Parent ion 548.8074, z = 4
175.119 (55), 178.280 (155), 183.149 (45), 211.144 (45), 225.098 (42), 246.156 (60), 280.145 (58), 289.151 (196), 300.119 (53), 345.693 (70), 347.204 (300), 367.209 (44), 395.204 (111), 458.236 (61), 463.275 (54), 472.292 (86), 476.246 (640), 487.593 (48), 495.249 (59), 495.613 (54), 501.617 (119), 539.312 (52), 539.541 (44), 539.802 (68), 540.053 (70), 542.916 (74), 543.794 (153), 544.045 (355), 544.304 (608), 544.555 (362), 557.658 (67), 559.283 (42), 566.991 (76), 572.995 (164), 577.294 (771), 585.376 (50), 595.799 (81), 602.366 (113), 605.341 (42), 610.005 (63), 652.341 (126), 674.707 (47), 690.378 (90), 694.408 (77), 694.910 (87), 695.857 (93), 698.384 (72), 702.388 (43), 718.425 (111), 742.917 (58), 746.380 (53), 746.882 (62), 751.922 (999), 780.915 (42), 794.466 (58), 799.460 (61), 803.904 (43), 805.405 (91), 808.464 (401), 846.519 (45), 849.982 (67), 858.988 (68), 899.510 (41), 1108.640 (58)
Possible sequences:
- VASHPLLKPIFPSDLTETAR - very high
Formula: C100H162N26O29
Theoretical neutral mass: 2191.2001 Da
Intensity explained: 77%
Backbone bonds with an ion: 15 of 19
Neutral mass: 2191.200 Da
Residues the ladder does not order: S3-H4, P5-L6, I10-F11, P12-S13
Peak identities:
- 751.92: b14^2+
- 577.29: y5
- 476.25: y4
- 544.30: precursor-18^4+
- 808.46: b15^2+
- 544.56: precursor-17^4+
- 347.20: y3
- 289.15: y5^2+
- 573.00: b16^3+
- 501.62: b14^3+
- 602.37: b11^2+
- 718.43: b7
- 395.20: b4
- 805.41: y7
- 690.38: y6
- 694.91: b13^2+ M+1
- 472.29: b9^2+
- 694.41: b13^2+
- 698.38: y19^3+
- 345.69: y6^2+
- 858.99: b16^2+
- 849.98: b16-18^2+
- 799.46: b15-18^2+
- 458.24: y4-18
- 246.16: y2
- 495.25: y9^2+
- 280.15: y5-18^2+
- 742.92: b14-18^2+
- 175.12: y1
- 463.28: b13^3+
- 300.12: int. PSD
- 539.31: b15^3+
- 674.71: y18^3+
- 183.15: int. PL-28
- 211.14: int. PL
- 846.52: b8
- 367.21: a4
- 559.28: y5-18
- 605.34: b6
- 225.10: int. SH
- 899.51: y16^2+

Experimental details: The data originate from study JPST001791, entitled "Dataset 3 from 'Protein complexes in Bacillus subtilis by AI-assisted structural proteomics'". The sample derives from Bacillus subtilis subsp. subtilis str. 168. Sample details: strain: 168; material: cells, soluble proteome; treatment: in-cell crosslinking with DSSO; extract: crosslinked peptides enriched by cation exchange and size exclusion chromatography. Proteolysis was carried out with trypsin. The data come from Orbitrap Fusion Lumos.